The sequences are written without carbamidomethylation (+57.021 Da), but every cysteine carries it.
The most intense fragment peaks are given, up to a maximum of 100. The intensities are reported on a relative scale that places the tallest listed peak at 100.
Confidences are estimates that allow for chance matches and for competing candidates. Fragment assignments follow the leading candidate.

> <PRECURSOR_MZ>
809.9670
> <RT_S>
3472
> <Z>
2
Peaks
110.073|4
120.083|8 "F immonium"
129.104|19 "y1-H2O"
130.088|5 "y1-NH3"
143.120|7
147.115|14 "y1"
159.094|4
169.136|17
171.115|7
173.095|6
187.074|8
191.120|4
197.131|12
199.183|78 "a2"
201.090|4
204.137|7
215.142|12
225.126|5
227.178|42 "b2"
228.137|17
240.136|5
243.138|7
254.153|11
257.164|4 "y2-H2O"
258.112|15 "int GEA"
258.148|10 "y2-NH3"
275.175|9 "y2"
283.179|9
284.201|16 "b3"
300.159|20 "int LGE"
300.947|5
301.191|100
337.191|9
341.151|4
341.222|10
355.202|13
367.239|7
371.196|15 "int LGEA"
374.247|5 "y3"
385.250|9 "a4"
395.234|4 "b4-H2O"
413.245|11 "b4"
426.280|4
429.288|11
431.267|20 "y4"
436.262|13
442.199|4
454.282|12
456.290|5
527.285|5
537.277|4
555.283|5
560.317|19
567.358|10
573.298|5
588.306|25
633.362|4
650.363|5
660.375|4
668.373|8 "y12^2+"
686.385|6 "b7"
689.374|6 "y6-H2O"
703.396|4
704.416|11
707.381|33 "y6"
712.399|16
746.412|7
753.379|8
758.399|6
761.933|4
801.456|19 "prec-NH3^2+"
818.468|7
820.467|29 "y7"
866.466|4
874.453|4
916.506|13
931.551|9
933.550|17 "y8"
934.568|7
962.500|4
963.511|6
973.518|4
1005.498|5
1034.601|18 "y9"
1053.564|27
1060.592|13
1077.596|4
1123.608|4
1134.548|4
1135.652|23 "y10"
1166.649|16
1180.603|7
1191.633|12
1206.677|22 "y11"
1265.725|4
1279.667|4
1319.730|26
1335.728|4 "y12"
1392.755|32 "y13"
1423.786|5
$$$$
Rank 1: ILGEATTLIFEGVQK [high, 99%]
Modified residues: none | Elemental formula: C74H123N17O23 | Matched intensity: 44% | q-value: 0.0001 | Organism: Carnobacterium maltaromaticum | Observed mass: 1617.919 Da | Order taken from the database: F10-E11

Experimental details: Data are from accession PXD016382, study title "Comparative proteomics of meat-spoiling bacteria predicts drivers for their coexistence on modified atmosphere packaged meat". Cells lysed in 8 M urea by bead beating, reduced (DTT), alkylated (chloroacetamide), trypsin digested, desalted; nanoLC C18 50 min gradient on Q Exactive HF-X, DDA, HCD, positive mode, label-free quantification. The sample: material: bacterial cells; medium: meat simulation medium; time: exponential growth phase. The digesting enzyme was trypsin. Run on Q Exactive HF-X, fragmented with HCD.